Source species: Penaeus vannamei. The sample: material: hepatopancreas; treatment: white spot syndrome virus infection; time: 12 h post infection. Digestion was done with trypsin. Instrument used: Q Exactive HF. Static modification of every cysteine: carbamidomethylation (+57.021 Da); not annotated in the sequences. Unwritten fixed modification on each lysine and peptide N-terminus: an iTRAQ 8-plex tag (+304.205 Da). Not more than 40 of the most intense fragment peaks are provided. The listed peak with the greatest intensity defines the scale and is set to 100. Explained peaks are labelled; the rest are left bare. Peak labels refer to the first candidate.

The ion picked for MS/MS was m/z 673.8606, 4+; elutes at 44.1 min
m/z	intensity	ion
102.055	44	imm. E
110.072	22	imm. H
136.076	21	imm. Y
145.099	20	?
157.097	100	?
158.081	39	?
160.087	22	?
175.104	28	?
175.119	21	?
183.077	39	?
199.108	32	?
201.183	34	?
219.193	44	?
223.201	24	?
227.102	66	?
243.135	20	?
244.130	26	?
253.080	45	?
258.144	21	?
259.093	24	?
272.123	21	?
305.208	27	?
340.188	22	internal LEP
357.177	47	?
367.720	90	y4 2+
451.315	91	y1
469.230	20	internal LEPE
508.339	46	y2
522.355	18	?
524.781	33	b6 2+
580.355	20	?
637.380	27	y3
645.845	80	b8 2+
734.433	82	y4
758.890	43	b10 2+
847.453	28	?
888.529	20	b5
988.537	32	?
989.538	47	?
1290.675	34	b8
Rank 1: AYHLVCLEPELEEAPEGK
Conf.: very likely
PTMs: only the fixed ones
Calculated monoisotopic mass: 2691.4039 Da
Explained intensity: 44%
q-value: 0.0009
Taxon: Penaeus vannamei
Order not fixed by the main ion series: A1-V5, L7-E8, P9-E10, L11-A14